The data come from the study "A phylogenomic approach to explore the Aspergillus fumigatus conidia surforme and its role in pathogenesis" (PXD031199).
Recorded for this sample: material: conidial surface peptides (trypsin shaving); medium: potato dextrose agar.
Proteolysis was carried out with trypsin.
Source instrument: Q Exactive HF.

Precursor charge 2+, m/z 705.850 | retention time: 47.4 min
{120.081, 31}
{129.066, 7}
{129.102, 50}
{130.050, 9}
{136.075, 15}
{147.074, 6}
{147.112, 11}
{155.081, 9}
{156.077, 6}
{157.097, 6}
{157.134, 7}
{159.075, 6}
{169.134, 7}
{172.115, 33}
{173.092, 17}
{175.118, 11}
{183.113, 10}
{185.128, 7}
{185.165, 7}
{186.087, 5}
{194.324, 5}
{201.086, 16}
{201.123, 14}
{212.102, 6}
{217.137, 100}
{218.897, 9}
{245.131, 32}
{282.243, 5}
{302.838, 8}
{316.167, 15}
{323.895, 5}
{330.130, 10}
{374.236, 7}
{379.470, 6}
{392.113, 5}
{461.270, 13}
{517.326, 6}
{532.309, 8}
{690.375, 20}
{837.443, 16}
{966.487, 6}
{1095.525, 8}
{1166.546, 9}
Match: MLAEEFGTASNIK
Estimated confidence: 0.99
PTMs: none; Intensity explained: 66%; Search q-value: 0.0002; Observed mass: 1409.685 Da; Order not fixed by the main ion series: M1-L2, G7-T8, N11-I12
Peak labels: 147.11 y1, 374.24 y3, 461.27 y4, 532.31 y5, 690.38 y7, 837.44 y8, 966.49 y9, 1095.53 y10, 245.13 b2, 316.17 b3, 129.10 y1-H2O, 217.14 a2, 155.08 int TA-H2O, 157.13 int LA-CO, 159.08 int GT, 173.09 int TA, 185.13 int LA, 201.09 int AE, 330.13 int AEE, 120.08 imm(F)